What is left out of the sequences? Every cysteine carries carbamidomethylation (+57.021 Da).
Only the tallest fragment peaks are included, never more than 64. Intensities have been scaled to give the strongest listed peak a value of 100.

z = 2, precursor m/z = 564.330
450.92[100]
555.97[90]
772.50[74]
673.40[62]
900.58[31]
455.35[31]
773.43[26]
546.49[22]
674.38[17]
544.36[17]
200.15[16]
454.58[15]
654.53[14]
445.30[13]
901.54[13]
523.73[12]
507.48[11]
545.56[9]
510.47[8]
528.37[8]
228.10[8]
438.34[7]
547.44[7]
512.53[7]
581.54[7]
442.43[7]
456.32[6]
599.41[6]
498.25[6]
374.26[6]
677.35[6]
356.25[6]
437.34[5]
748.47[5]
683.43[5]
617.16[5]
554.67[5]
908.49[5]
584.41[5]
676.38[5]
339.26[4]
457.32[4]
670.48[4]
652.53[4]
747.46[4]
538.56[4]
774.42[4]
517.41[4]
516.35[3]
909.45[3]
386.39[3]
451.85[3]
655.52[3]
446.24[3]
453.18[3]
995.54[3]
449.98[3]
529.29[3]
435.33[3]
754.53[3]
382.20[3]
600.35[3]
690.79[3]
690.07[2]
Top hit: NIKVEVAQAR, very high, 99%
Calculated monoisotopic mass: 1126.6459 Da | Matched intensity: 57% | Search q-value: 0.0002 | Organism: Chlamydomonas reinhardtii | Observed mass: 1126.645 Da
What each peak is: y(3) at 374.26; y(4) at 445.30; y(5) at 544.36; y(6) at 673.40; y(7) at 772.50; y(8) at 900.58; y(8)^2 at 450.92; y(9)^2 at 507.48; b(4) at 455.35; b(5) at 584.41; b(6) at 683.43; b(3)-NH3 at 339.26; b(4)-H2O at 437.34; b(4)-NH3 at 438.34; a(2) at 200.15; y(4)+i at 446.24; b(4)+i at 456.32; y(6)+i at 674.38; y(7)+i at 773.43; y(8)+i at 901.54

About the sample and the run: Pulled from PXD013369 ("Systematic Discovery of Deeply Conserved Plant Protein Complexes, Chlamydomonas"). Sample origin: Chlamydomonas reinhardtii. Sample conditions: run type: fraction series; strain: UTEX 2337 (cell wall-less); material: whole cells; extract: nuclear extract (CelLytic PN kit); method: size exclusion fractionation (BioSep-SEC-s4000), Orbitrap Fusion; fraction: 27. Enzymatic digestion was performed using trypsin. Fragments were measured at unit resolution, so match them within 0.5 m/z.